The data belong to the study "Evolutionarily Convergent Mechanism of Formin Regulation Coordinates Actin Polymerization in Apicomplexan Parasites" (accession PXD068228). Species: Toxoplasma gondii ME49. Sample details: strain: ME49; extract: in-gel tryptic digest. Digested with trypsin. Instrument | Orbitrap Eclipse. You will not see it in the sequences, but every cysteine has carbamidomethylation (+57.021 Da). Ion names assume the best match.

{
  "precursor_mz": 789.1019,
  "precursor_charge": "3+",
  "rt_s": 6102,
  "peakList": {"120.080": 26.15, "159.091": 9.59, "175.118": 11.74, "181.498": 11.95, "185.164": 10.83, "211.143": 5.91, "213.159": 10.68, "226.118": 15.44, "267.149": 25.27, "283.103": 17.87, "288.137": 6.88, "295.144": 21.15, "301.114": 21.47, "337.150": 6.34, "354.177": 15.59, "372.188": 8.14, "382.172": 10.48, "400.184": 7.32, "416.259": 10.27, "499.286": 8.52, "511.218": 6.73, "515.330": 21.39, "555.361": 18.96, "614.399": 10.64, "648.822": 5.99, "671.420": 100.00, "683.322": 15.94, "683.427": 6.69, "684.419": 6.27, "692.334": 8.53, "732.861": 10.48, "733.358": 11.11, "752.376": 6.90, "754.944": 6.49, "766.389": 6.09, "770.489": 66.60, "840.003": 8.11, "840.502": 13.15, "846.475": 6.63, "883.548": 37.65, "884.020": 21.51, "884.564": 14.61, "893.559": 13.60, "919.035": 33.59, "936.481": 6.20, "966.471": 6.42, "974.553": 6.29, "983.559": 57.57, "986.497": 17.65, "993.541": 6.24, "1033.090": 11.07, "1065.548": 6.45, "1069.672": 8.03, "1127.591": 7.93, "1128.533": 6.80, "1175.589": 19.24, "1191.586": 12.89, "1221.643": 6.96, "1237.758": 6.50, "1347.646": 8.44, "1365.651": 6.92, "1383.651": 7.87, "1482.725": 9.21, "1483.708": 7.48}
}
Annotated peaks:
y1 +R 175.12
y4 +AAV 416.26
y5 +V 515.33
y6 +V 614.40
y7 +G 671.42
y8 +V 770.49
y11 +SVL 1069.67
y13 +PA 1237.76
y15++ +RD 754.94
y17++ +GI 840.00
y19++ +AS 919.04
y20++ +E 983.56
y21++ +V 1033.09
b3 +EGN 301.11
b4 +V 400.18
b11 1128.53
b13++ +PA 648.82
b14 +S 1383.65
b14++ 692.33
b15 +V 1482.73
y20-H2O++ 974.55
b3-H2O 283.10
b4-H2O 382.17
b5-H2O 511.22
b14-H2O 1365.65
b14-H2O++ 683.32
b15-H2O++ 732.86
b15-NH3++ 733.36
a4 372.19
internal VL-CO 185.16
internal VL 213.16
y17++ isotope 840.50
Call: EGNVEASGIRDPASVLVGVVAAVR (confident, 99%)
Mods: none; Elemental formula: C101H173N31O34; Monoisotopic mass: 2364.2761 Da; Intensity explained: 58%; Cleavages seen: 15 of 23; Taxon: Toxoplasma gondii; Observed mass: 2364.284 Da; Order taken from the database: E1-N3, A6-S7, G8-I9, R10-D11, P12-A13, A21-V23